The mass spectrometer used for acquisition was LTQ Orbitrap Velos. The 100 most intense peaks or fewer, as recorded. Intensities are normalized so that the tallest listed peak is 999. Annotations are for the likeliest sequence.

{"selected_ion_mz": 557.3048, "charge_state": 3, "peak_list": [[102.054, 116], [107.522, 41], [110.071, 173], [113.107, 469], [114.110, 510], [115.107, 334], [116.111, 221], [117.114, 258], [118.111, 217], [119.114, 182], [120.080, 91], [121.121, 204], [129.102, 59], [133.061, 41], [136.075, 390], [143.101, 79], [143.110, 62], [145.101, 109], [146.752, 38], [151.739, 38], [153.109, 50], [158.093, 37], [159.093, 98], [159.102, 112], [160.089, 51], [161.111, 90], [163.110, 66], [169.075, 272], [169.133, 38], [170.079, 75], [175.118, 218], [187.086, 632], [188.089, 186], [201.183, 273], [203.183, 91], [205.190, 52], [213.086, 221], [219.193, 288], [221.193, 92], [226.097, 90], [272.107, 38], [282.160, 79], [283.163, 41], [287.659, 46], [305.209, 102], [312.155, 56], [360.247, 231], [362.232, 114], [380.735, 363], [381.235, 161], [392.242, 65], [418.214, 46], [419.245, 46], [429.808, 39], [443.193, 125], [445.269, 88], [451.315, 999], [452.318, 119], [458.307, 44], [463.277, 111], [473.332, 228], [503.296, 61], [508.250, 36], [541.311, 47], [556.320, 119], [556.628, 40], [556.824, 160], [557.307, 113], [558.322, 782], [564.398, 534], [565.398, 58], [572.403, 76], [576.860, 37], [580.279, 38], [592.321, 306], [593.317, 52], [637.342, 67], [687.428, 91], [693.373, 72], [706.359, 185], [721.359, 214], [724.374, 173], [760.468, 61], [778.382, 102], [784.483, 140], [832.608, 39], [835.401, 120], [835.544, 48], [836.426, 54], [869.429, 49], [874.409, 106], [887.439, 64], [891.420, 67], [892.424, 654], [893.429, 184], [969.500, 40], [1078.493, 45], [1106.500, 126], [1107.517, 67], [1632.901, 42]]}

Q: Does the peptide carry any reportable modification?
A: Affirmative: an iTRAQ 8-plex tag on the N-terminus and oxidation on M4.

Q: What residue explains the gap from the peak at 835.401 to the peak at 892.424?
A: Gap 57.023: glycine (G), residue mass 57.021.

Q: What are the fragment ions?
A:
y1 +R 175.118
y4 +FRN 592.321
y6 +DA 778.382
y7 +G 835.401
y7(2+) 418.214
y8 +G 892.424
y1-NH3 158.093
y8-H2O 874.409
whole tag 305.209
tag reporter 113.107
tag reporter 114.110
tag reporter 115.107
tag reporter 116.111
tag reporter 117.114
tag reporter 118.111
tag reporter 119.114
tag reporter 121.121
y4 13C 593.317
y8 13C 893.429

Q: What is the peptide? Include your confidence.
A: (+304.21)-IRGM(+15.99)GGDAFRNR (highly likely, 90%)